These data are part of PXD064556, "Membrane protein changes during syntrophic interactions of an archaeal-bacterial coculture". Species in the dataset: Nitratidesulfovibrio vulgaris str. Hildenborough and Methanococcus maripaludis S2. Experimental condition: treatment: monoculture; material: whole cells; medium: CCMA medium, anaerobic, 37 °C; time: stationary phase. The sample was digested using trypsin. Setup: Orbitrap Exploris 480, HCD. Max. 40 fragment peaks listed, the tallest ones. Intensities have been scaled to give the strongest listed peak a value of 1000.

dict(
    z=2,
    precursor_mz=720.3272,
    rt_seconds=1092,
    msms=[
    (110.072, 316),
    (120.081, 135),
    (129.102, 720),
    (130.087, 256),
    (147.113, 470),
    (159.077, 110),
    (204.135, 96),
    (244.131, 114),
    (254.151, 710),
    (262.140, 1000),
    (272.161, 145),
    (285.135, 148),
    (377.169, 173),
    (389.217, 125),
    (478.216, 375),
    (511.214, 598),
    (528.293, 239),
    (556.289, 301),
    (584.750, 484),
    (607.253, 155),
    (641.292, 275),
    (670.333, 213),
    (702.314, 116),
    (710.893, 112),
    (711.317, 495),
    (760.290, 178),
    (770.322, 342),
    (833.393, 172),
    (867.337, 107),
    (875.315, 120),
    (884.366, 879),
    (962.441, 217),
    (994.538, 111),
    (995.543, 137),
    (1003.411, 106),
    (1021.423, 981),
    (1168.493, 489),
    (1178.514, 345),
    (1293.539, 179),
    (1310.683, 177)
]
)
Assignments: 147.113 is y1+, 262.140 is y2+, 377.169 is y3+, 478.216 is y4+, 607.253 is y5+, 770.322 is y6+, 884.366 is y7+, 1021.423 is y8+, 511.214 is y8++, 1168.493 is y9+, 584.750 is y9++, 641.292 is y10++, 159.077 is b2+, 272.161 is b3+, 556.289 is b5+, 670.333 is b6+, 833.393 is b7+, 962.441 is b8+, 1178.514 is b10+, 1293.539 is b11+, 129.102 is y1-H2O+, 130.087 is y1-NH3+, 244.131 is y2-H2O+, 867.337 is y7-NH3+, 1003.411 is y8-H2O+, 254.151 is b3-H2O+, 528.293 is a5+, 711.317 is prec-H2O++, 285.135 is int. FH, 110.072 is imm H, 120.081 is imm F
ID: GTLFHNYETDDK - high, 99%
Elemental formula: C63H90N16O23 | Matched intensity: 91% | Protein's organism: Methanococcus maripaludis